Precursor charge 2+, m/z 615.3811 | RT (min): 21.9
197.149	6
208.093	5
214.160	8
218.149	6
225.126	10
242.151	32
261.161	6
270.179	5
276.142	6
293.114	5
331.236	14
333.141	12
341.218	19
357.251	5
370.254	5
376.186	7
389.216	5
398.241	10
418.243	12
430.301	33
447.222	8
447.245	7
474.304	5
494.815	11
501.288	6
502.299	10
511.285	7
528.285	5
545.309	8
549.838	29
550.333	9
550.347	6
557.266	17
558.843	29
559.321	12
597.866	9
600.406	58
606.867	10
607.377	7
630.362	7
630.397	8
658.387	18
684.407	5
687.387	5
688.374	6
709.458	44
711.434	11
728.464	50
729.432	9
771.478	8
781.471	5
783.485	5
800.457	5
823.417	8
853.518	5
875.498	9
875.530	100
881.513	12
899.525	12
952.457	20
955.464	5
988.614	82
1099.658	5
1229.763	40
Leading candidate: IQIFQGIVIAK
ID confidence: 99%
Formula: C59H100N14O14; Intensity explained: 62%; Source protein: Large ribosomal subunit protein bL19 (rplS, B2UM93); Residues: 39-49; Protein's organism: Akkermansia muciniphila; Measured neutral mass: 1228.748 Da; Residues the ladder does not order: A10-K11
Fragment matches:
218.15	y2
331.24	y3
430.30	y4
600.41	y6
728.46	y7
875.53	y8
988.61	y9
494.82	y9(2+)
558.84	y10(2+)
242.15	b2
502.30	b4
630.36	b5
687.39	b6
800.46	b7
899.53	b8
711.43	y7-NH3
1099.66	y10-NH3
550.33	y10-NH3(2+)
225.13	b2-NH3
881.51	b8-H2O
474.30	a4
606.87	p-NH3(2+)
1229.76	p
261.16	internal IF
270.18	internal GIV
389.22	internal QIF
398.24	internal QGIV
Probable second peptide in the scan: LYEMFMGPLK, charge 2, m/z 614.81; its peaks: y3 357.25, y5 545.31, y7 823.42, y8 952.46

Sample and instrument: Sample species: Akkermansia muciniphila ATCC BAA-835. The study asks how glycans shape growth and protein expression of Akkermansia muciniphila, Bifidobacterium breve and Bifidobacterium longum in monoculture and pairwise co-culture. Cultures were grown anaerobically for 24 h in BHI base medium alone or with glucose + N-acetylglucosamine, mucin or arabinoxylan, with three biological replicates each, and analysed by label-free proteomics. Conditions of this sample: strain: ATCC BAA-835; treatment: monoculture; medium: BHI base medium; material: cell pellet; time: 24 h. Digestion was done with trypsin. Run on timsTOF Pro.